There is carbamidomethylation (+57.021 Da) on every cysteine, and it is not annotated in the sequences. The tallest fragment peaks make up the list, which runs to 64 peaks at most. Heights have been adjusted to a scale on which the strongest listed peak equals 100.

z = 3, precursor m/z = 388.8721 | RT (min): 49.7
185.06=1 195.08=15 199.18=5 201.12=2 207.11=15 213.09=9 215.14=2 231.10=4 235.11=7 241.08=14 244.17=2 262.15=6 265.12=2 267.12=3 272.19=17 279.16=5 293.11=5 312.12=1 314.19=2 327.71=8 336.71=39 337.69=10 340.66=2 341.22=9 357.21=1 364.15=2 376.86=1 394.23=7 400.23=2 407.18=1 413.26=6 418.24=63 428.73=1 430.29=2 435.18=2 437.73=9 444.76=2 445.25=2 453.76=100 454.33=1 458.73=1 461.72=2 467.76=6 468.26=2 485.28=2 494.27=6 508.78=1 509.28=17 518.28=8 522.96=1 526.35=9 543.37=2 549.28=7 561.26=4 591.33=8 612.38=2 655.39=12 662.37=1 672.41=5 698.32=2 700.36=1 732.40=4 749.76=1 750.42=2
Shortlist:
1) EEAYELVRR [99%]
Chemical formula: C50H81N15O17 | Explained intensity: 70% | Backbone bonds with an ion: 6 of 8 | From protein: N-alpha-acetyltransferase 15, NatA auxiliary subunit (NAA15, Q9BXJ9) | Taxon: Homo sapiens | Measured neutral mass: 1163.594 Da
What each peak is:
185.06=1 [unknown] 195.08=15 [unknown] 199.18=5 [unknown] 201.12=2 [unknown] 207.11=15 [internal AY-CO] 213.09=9 [unknown] 215.14=2 [unknown] 231.10=4 [a2+] 235.11=7 [internal AY] 241.08=14 [b2-H2O+] 244.17=2 [unknown] 262.15=6 [unknown] 265.12=2 [internal YE-CO] 267.12=3 [unknown] 272.19=17 [y4++] 279.16=5 [y6+++] 293.11=5 [internal YE] 312.12=1 [b3-H2O+] 314.19=2 [y2-NH3+] 327.71=8 [y5-H2O++] 336.71=39 [y5++] 337.69=10 [unknown] 340.66=2 [unknown] 341.22=9 [unknown] 357.21=1 [unknown] 364.15=2 [internal EAY] 376.86=1 [unknown] 394.23=7 [unknown] 400.23=2 [unknown] 407.18=1 [unknown] 413.26=6 [y3-NH3+] 418.24=63 [y6++] 428.73=1 [unknown] 430.29=2 [y3+] 435.18=2 [unknown] 437.73=9 [unknown] 444.76=2 [y7-H2O++] 445.25=2 [y7-NH3++] 453.76=100 [y7++] 454.33=1 [unknown] 458.73=1 [unknown] 461.72=2 [unknown] 467.76=6 [unknown] 468.26=2 [unknown] 485.28=2 [unknown] 494.27=6 [unknown] 508.78=1 [unknown] 509.28=17 [y8-H2O++] 518.28=8 [y8++] 522.96=1 [unknown] 526.35=9 [y4-NH3+] 543.37=2 [y4+] 549.28=7 [unknown] 561.26=4 [unknown] 591.33=8 [unknown] 612.38=2 [unknown] 655.39=12 [y5-NH3+] 662.37=1 [unknown] 672.41=5 [y5+] 698.32=2 [unknown] 700.36=1 [unknown] 732.40=4 [unknown] 749.76=1 [unknown] 750.42=2 [unknown]

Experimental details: Sample species: Homo sapiens. The sample was digested using trypsin. Acquired with HCD fragmentation.